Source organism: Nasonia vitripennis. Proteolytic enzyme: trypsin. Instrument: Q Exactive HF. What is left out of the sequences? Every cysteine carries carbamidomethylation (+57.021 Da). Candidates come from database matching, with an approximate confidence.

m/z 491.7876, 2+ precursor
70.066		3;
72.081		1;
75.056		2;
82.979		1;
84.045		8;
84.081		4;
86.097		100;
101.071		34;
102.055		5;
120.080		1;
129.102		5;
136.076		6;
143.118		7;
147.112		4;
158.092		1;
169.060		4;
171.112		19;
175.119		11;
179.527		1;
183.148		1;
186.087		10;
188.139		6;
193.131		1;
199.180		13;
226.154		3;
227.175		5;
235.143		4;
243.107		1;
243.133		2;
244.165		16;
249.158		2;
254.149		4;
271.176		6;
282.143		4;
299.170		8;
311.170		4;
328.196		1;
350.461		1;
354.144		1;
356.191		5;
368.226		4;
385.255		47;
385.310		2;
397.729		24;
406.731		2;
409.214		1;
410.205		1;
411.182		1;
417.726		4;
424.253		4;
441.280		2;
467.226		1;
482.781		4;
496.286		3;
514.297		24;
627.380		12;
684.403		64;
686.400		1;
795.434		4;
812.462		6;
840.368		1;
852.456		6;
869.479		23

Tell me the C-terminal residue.
The residue is arginine (R).

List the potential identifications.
{"LGQGLEPIR": "almost certain"}

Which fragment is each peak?
immonium P 70.07 | immonium E-H2O 84.05 | immonium L/I 86.10 | immonium Q 101.07 | immonium E 102.06 | a2 143.12 | y1-NH3 158.09 | b2 171.11 | y1 175.12 | internal-GQ 186.09 | internal-GQG 243.11 | internal-LE 243.13 | a3 271.18 | b3-NH3 282.14 | b3 299.17 | a4 328.20 | b4 356.19 | y3-NH3 368.23 | y3 385.26 | y7-H2O++ 397.73 | y7++ 406.73 | p-H2O++ 482.78 | y4-H2O 496.29 | y4 514.30 | y5 627.38 | y6 684.40 | y7-NH3 795.43 | y7 812.46 | y8-NH3 852.46 | y8 869.48

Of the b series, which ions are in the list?
b2, b3 and b4.

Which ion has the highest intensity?
The identity of the m/z 86.097 peak is immonium L/I: the immonium ion of leucine or isoleucine.

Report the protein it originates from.
Uncharacterized protein (A0A7M7PXX6), residues 292 to 300 (not unique: other genes encoding it, 1).